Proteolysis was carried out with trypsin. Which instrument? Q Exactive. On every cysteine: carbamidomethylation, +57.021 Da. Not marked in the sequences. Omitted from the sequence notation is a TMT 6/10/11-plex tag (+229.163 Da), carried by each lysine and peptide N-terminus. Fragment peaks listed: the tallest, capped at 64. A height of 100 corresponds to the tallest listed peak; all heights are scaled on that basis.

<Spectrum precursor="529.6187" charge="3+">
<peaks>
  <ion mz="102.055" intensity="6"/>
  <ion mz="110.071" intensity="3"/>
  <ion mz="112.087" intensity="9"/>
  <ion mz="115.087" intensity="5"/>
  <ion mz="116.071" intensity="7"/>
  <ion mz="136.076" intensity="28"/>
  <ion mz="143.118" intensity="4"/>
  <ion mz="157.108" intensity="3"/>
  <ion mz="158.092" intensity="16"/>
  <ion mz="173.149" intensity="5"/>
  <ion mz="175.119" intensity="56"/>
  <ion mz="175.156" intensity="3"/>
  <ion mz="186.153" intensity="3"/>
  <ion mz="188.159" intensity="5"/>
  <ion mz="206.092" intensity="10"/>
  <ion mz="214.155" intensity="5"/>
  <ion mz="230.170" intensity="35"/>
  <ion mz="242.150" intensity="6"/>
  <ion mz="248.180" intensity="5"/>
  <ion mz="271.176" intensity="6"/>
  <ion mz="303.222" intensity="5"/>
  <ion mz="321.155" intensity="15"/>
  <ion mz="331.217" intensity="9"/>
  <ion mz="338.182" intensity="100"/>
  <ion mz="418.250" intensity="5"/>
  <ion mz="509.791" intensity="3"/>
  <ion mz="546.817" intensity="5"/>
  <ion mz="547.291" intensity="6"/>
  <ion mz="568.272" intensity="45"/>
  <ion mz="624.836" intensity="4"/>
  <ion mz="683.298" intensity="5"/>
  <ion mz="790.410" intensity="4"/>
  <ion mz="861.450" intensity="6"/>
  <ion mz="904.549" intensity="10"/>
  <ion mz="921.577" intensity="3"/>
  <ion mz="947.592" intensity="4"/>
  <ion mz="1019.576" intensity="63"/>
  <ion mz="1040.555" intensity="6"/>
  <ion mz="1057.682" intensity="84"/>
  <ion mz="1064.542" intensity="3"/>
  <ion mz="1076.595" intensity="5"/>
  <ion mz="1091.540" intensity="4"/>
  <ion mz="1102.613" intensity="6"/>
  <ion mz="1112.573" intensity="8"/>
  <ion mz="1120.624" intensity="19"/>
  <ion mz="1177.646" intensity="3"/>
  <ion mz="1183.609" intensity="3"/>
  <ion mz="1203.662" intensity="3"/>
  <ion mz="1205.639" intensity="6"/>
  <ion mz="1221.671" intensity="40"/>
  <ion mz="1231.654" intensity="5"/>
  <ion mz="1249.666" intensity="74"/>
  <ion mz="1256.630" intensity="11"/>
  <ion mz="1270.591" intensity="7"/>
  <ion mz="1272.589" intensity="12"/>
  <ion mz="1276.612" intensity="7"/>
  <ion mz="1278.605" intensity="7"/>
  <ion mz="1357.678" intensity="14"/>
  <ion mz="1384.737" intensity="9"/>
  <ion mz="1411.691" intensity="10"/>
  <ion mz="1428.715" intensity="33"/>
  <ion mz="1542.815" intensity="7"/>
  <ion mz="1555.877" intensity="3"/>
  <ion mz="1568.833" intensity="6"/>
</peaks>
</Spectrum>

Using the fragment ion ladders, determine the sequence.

The precursor at m/z 529.6187, charge 3+, has a neutral mass of 1585.834 Da.

y series (read from the C-terminus; start 19.018, water plus a proton):
y1 175.119: +156.101 = R
y2 338.182: +163.063 = Y
y4 568.272: +230.090 = possibly E + T, or M + V (order not shown)
y5 683.298: +115.026 = D
y6 1040.555: +357.257 = K(+229.16)
y8 1256.630: +216.075 = possibly D + T, or E + S (order not shown)
Last y -> MH+ (whole peptide): 330.21 = T with the terminal +229.16

b ions, from the N-terminus, starting at a proton (1.007):
b1 331.217: +330.210 = T with the terminal +229.16
b2 418.250: +87.033 = S
b3 547.291: +129.041 = E
b4 904.549: +357.258 = K(+229.16)
b5 1019.576: +115.027 = D
b6 1120.624: +101.048 = T
b7 1249.666: +129.042 = E
Interval from the last b ion to the full peptide (MH+ less H2O): 319.16 = possibly R + Y (order not shown)

With a calculated mass of 1585.835 Da, TSEKDTEYR is the matched peptide.

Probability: 99%
Peak assignments: 175.12 = y1, 338.18 = y2, 568.27 = y4, 683.30 = y5, 1040.56 = y6, 1256.63 = y8, 331.22 = b1, 418.25 = b2, 547.29 = b3, 904.55 = b4, 1019.58 = b5, 1120.62 = b6, 1249.67 = b7, 157.11 = y1-H2O, 158.09 = y1-NH3, 321.16 = y2-NH3, 1102.61 = b6-H2O, 1231.65 = b7-H2O, 303.22 = a1, 1221.67 = a7, 102.06 = immonium E, 112.09 = immonium R-NH3, 136.08 = immonium Y, 230.17 = tag ion